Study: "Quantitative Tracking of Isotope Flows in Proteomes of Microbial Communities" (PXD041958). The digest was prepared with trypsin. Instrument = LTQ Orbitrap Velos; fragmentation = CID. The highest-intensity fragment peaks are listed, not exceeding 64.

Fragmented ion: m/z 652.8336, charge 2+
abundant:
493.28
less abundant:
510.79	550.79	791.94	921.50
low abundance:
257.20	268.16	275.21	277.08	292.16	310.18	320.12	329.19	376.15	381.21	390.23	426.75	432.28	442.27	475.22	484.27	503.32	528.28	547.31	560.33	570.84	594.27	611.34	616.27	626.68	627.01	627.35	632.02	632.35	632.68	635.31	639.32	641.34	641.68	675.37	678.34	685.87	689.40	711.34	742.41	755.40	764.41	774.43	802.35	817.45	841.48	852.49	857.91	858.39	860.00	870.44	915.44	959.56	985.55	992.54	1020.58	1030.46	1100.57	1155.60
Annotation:
- y2-H2O, 257.20
- y2, 275.21
- b3, 320.12
- y3, 390.23
- y8-H2O^2+, 484.27
- y8^2+, 493.28
- y4, 503.32
- y9^2+, 550.79
- b6, 616.27
- y5, 689.40
- PAQWID internal, 711.34
- b7, 802.35
- y6, 817.45
- b8, 915.44
- y8, 985.55
- b9, 1030.46
- y9, 1100.57
Potential peptides:
- GFDPAQWIDKK: secure, 99%
Monoisotopic mass: 1303.6561 Da; Precursor error: -2.6 ppm; Matched intensity: 36%; Observed mass: 1303.653 Da